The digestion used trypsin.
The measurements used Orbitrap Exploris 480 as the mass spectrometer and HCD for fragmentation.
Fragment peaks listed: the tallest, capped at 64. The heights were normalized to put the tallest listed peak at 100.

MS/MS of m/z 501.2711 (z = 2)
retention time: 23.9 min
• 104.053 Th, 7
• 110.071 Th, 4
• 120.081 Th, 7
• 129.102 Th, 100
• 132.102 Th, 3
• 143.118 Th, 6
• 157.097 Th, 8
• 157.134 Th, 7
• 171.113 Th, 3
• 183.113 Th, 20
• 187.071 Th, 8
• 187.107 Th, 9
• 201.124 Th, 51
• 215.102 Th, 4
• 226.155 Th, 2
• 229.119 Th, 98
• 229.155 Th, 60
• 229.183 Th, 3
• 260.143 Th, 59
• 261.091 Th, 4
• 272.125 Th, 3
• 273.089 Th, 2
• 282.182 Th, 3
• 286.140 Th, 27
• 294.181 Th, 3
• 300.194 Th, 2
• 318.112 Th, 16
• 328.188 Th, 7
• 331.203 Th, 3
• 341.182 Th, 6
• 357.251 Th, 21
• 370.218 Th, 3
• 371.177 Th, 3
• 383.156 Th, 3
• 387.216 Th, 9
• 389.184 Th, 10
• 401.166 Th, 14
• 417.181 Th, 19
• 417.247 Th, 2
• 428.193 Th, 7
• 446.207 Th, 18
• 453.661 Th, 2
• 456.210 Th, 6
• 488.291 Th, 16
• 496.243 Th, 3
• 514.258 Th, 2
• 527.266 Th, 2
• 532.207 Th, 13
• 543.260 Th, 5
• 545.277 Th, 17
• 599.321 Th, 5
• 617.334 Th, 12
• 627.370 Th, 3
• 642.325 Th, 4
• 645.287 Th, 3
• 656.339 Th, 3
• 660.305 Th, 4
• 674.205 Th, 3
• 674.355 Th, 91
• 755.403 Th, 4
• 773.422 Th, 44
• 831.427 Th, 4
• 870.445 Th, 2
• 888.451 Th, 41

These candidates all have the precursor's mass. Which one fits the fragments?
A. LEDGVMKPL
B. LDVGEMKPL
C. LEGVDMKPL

The peptide is LDVGEMKPL (B). b and y ions that find a matching peak: 9 for A, 13 for B and 8 for C.

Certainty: very high
Assignments: 104.05 = immonium M, 129.10 = internal VG-CO, 132.10 = y1, 157.10 = internal VG, 187.07 = internal GE, 187.11 = internal DV-CO, 201.12 = a2, 215.10 = internal DV, 226.16 = internal KP, 229.12 = b2, 229.16 = y2, 260.14 = internal MK, 261.09 = internal EM, 272.13 = internal DVG, 286.14 = internal VGE, 300.19 = a3, 318.11 = internal GEM, 328.19 = b3, 357.25 = y3, 371.18 = internal EMK-H2O, 387.22 = y7++, 389.18 = internal EMK, 401.17 = internal DVGE, 417.18 = internal VGEM, 446.21 = internal GEMK, 488.29 = y4, 496.24 = b5-H2O, 599.32 = y5-H2O, 617.33 = y5, 645.29 = b6, 656.34 = y6-H2O, 674.36 = y6, 773.42 = y7, 870.45 = b8, 888.45 = y8